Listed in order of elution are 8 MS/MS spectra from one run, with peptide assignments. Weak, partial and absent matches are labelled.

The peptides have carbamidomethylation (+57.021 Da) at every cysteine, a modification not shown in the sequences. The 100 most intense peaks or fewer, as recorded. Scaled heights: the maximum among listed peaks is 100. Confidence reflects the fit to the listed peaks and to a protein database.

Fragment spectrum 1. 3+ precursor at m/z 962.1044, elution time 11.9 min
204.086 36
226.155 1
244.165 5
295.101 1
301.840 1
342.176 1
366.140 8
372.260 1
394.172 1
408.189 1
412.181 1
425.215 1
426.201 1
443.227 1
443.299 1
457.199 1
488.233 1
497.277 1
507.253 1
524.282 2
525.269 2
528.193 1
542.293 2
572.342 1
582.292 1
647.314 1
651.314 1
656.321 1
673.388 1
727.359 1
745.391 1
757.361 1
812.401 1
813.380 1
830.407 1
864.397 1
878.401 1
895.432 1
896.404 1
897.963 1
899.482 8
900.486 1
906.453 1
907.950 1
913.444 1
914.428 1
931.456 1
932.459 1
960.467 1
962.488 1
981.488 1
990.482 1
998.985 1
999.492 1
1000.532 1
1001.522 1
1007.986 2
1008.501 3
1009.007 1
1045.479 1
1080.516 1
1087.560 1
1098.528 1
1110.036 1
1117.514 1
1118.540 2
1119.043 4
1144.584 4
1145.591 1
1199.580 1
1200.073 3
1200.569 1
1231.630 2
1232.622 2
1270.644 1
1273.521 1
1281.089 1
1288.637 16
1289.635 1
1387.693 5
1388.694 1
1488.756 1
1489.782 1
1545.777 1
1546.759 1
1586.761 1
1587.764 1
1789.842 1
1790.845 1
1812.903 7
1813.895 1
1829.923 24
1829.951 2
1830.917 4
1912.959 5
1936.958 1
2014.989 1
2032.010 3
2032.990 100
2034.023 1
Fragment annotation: ox HexNAc (204.086); y2-H2O (226.155); y2 (244.165); ox HexHexNAc (366.140); y4 (443.299); b6-H2O (524.282); b6-NH3 (525.269); b6 (542.293); internal PETEAK (656.321); y8 (899.482); y8 M+1 (900.486); y10 (1087.560); Y2^2 (1118.540); Y2^2 M+1 (1119.043); y11 (1144.584); y11 M+1 (1145.591); y13 (1288.637); y13 M+1 (1289.635); y16 (1545.777); Y0 (1829.923); Y0 M+1 (1830.917); Y1 (2032.990)
Assignment: LGN[Glycan:HexNAc2Hex4]GTVGSGSTPETEAKPK
Confidence: 0.90
Elemental formula: C116H194N24O60

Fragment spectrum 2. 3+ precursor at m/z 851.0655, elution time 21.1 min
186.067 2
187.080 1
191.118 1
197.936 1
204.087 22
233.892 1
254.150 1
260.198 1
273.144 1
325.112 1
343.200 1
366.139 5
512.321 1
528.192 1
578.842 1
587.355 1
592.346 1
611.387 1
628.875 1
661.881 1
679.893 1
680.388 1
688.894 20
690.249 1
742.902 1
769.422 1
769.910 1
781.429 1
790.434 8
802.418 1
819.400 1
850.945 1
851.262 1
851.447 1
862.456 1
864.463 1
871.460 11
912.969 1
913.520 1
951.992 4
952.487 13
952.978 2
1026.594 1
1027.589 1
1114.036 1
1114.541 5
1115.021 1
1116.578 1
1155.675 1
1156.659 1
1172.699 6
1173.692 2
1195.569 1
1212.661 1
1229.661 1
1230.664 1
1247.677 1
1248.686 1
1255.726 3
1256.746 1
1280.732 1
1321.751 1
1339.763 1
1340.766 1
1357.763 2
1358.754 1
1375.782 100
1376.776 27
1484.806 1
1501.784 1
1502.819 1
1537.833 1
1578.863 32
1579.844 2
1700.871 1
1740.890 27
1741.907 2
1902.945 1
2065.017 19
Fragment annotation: -
Assignment: no peptide assigned

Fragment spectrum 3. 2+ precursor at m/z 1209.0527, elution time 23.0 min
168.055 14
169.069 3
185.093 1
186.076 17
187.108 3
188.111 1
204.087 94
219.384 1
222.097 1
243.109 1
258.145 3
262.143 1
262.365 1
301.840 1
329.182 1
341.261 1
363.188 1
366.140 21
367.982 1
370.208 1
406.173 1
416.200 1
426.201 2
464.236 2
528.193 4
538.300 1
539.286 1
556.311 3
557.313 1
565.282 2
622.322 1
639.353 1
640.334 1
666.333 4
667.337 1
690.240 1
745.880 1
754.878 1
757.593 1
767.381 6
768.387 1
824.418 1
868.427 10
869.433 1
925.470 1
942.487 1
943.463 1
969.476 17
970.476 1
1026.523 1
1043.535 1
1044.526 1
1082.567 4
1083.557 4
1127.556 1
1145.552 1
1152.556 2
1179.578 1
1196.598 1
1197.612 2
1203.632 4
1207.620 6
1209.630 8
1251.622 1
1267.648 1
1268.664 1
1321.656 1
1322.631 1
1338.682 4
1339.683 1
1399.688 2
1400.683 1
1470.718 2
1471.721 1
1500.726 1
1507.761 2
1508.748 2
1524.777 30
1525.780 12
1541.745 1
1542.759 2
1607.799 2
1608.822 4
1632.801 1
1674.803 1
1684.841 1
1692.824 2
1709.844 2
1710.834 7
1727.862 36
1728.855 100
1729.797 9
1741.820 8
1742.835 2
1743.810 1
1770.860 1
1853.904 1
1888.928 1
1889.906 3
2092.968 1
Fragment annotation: ox HexNAc-H2O (186.076); b2 (187.108); b2 M+1 (188.111); ox HexNAc (204.087); b3 (258.145); b4 (329.182); y3 (363.188); ox HexHexNAc (366.140); internal AANL (370.208); b5-NH3 (426.201); y4 (464.236); ox Hex2HexNAc (528.193); b6-NH3 (539.286); b6 (556.311); b6 M+1 (557.313); y5 (565.282); y6 (666.333); y6 M+1 (667.337); y7 (767.381); y7 M+1 (768.387); y8 (868.427); y8 M+1 (869.433); y9 (969.476); y9 M+1 (970.476); y10 (1082.567); y11 (1196.598); y13 (1338.682); y13 M+1 (1339.683); Y0 (1524.777); Y0 M+1 (1525.780); Y1 (1727.862)
Assignment: SVAAN[Glycan:HexNAc2Hex3]LTTTTTTTDK
Confidence: 0.90
Elemental formula: C96H165N19O52

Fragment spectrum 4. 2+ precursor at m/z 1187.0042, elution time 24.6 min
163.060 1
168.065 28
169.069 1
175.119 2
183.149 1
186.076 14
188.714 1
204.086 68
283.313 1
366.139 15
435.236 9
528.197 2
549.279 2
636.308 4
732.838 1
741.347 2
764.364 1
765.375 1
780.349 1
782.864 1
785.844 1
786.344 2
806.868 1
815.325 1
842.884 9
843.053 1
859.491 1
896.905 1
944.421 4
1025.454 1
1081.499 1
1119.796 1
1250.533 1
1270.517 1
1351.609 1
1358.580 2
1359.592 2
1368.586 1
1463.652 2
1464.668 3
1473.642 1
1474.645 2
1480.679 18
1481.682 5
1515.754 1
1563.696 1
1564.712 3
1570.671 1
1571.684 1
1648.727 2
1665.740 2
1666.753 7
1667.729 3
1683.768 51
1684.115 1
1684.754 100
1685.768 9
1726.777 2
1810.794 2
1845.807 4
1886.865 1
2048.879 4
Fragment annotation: ox HexNAc-2H2O (168.065); ox HexNAc-2H2O M+1 (169.069); y1 (175.119); ox HexNAc-H2O (186.076); ox HexNAc (204.086); ox HexHexNAc (366.139); y3 (435.236); ox Hex2HexNAc (528.197); y4 (549.279); y5 (636.308); y6 (764.364); Y0 (1480.679); Y0 M+1 (1481.682); Y1 (1683.768); Y3 (2048.879)
Assignment: LPDNYN[Glycan:HexNAc2Hex3]QSNPYR
Confidence: 0.90
Elemental formula: C98H149N21O47

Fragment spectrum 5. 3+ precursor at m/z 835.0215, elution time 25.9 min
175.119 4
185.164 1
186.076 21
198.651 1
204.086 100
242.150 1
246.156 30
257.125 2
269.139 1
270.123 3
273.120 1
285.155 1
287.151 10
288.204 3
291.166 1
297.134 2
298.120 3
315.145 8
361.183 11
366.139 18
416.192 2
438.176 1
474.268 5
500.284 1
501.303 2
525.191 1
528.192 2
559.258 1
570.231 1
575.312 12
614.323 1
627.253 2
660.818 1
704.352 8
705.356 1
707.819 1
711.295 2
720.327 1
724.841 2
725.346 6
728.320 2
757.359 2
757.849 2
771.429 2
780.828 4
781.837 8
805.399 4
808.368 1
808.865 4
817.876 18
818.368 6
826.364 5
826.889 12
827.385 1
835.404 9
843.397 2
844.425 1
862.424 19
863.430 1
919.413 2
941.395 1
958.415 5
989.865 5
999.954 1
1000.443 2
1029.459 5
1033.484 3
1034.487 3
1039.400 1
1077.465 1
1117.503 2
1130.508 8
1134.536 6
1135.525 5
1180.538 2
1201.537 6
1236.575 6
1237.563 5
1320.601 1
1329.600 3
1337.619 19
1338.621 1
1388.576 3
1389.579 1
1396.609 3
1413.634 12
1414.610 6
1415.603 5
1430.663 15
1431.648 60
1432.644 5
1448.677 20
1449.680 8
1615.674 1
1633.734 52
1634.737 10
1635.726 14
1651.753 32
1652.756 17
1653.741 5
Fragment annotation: y1 (175.119); ox HexNAc-H2O (186.076); ox HexNAc (204.086); y2 (246.156); internal TGN (273.120); a2 (287.151); b2-H2O (297.134); b2-NH3 (298.120); b2 (315.145); y3 (361.183); ox HexHexNAc (366.139); b3 (416.192); y4 (474.268); ox Hex2HexNAc (528.192); y11-NH3^2 (559.258); b5-NH3 (570.231); y5 (575.312); b6-NH3 (627.253); y6 (704.352); y6 M+1 (705.356); Y0^2 (724.841); y7 (805.399); y8-H2O (844.425); y8 (862.424); y8 M+1 (863.430); y10 (1033.484); y10 M+1 (1034.487); y11-NH3 (1117.503); y11 (1134.536); y12 (1320.601); Y0 (1448.677); Y0 M+1 (1449.680); Y1 (1651.753); Y1 M+1 (1652.756)
Assignment: QWTGN[Glycan:HexNAc2Hex4]GTETLDAR
Confidence: 0.90
Elemental formula: C100H159N21O53

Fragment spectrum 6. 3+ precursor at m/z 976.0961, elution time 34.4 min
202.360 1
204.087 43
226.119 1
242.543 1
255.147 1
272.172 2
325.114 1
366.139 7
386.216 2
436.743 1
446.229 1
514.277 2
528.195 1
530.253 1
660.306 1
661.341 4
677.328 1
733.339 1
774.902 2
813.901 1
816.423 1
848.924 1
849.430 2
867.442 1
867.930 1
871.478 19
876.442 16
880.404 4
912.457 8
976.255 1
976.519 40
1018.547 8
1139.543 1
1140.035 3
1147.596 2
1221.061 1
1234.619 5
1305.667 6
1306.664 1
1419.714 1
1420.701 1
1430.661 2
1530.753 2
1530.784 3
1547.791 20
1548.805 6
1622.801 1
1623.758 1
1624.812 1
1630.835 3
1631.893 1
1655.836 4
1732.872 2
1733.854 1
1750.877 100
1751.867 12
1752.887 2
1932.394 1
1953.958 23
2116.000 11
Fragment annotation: ox HexNAc (204.087); y2 (272.172); ox HexHexNAc (366.139); y3 (386.216); y4 (514.277); ox Hex2HexNAc (528.195); y5 (661.341); b6 (677.328); y7 (871.478); y8 (1018.547); y9 (1147.596); y10 (1234.619); y11 (1305.667); y11 M+1 (1306.664); Y0 (1547.791); Y0 M+1 (1548.805); Y1 (1750.877); Y1 M+1 (1751.867); Y2 (1953.958); Y3 (2116.000)
Assignment: KN[Glycan:HexNAc2Hex6]ASEFPIFQNPR
Confidence: 0.90
Elemental formula: C122H192N22O60

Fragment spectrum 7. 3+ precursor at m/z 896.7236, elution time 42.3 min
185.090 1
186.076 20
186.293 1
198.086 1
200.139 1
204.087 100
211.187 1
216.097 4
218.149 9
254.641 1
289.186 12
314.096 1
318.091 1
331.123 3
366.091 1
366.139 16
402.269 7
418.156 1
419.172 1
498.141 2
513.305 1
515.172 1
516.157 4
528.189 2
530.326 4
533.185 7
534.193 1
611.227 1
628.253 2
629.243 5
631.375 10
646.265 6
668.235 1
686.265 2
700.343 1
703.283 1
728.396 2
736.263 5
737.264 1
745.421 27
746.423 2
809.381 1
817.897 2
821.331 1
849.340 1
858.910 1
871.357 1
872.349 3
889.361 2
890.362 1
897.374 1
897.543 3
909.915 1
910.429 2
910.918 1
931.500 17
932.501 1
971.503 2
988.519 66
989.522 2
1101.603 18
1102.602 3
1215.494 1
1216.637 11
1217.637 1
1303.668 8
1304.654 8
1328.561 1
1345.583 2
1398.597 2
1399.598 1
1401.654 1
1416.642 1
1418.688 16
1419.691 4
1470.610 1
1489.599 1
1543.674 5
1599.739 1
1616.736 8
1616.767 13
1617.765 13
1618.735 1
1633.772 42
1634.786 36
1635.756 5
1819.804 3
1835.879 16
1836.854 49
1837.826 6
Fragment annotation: ox HexNAc-H2O (186.076); y2-H2O (200.139); ox HexNAc (204.087); b2 (216.097); y2 (218.149); y3 (289.186); internal DSD (318.091); b3 (331.123); ox HexHexNAc (366.139); y4 (402.269); b5-NH3 (516.157); ox Hex2HexNAc (528.189); y5 (530.326); b5 (533.185); b5 M+1 (534.193); b6-H2O (628.253); b6-NH3 (629.243); y6 (631.375); b6 (646.265); b7-NH3 (686.265); b7 (703.283); y7-NH3 (728.396); y7 (745.421); y7 M+1 (746.423); b8-H2O (871.357); b8-NH3 (872.349); b8 (889.361); b8 M+1 (890.362); y8 (931.500); y8 M+1 (932.501); y9-NH3 (971.503); y9 (988.519); y9 M+1 (989.522); y10 (1101.603); y10 M+1 (1102.602); y11 (1216.637); y11 M+1 (1217.637); y12 (1303.668); b12-NH3 (1328.561); b12 (1345.583); y13-NH3 (1401.654); b13 (1416.642); y13 (1418.688); y13 M+1 (1419.691); Y0 (1633.772); Y0 M+1 (1634.786); Y1 (1836.854)
Assignment: TN[Glycan:HexNAc2Hex4]DSDLGWNTQLAAK
Confidence: 0.90
Elemental formula: C109H174N22O56

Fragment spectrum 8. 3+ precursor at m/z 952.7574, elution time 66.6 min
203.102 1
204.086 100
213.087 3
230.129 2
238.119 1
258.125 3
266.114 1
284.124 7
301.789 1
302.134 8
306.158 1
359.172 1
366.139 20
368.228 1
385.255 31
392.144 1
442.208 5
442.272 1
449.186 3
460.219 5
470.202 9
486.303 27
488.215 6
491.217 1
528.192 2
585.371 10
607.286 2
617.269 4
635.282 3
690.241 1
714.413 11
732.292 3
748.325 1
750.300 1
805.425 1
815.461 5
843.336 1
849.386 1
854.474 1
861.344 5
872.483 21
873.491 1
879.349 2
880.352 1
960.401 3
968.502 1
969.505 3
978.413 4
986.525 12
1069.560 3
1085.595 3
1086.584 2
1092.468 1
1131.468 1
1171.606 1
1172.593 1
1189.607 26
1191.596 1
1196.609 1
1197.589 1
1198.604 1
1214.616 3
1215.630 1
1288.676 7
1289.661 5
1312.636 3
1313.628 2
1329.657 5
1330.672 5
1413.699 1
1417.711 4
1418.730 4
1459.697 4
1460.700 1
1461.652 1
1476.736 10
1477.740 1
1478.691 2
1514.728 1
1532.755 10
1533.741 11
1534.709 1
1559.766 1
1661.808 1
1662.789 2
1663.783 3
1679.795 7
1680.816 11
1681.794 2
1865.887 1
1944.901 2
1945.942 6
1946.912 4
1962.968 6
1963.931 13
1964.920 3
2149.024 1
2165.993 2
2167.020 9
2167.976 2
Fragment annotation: ox HexNAc (204.086); b2-H2O (213.087); internal AW-CO (230.129); internal AW (258.125); b3-H2O (284.124); b3 (302.134); internal TAW (359.172); ox HexHexNAc (366.139); y3 (385.255); internal FDE (392.144); a4 (460.219); b4-H2O (470.202); y4 (486.303); b4 (488.215); internal FDEV (491.217); ox Hex2HexNAc (528.192); y5 (585.371); a5 (607.286); b5-H2O (617.269); b5 (635.282); y6 (714.413); b6-H2O (732.292); b6 (750.300); y7 (815.461); b7-H2O (861.344); y8 (872.483); y8 M+1 (873.491); b7 (879.349); b7 M+1 (880.352); b8-H2O (960.401); y9-NH3 (969.505); b8 (978.413); y9 (986.525); y10 (1085.595); b9 (1092.468); y12-NH3 (1312.636); y12-NH3 M+1 (1313.628); y12 (1329.657); y12 M+1 (1330.672); y13-NH3 (1459.697); y13-NH3 M+1 (1460.700); y13 (1476.736); y13 M+1 (1477.740); Y0 (1963.931); Y0 M+1 (1964.920); Y1 (2167.020)
Assignment: ETAWFDEVN[Glycan:HexNAc2Hex3]GTEVTPLR
Confidence: 0.90
Elemental formula: C121H186N24O55

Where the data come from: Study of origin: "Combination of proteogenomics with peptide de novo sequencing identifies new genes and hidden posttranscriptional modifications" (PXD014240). The sample is from Sordaria macrospora. Conditions of this sample: strain: R19027 (wild type); genotype: wild type; genome: PRJNA391581; material: mycelium; time: 7 days; medium: BMM liquid medium; method: trypsin digestion, pH 8. Peptides were produced with trypsin as the protease.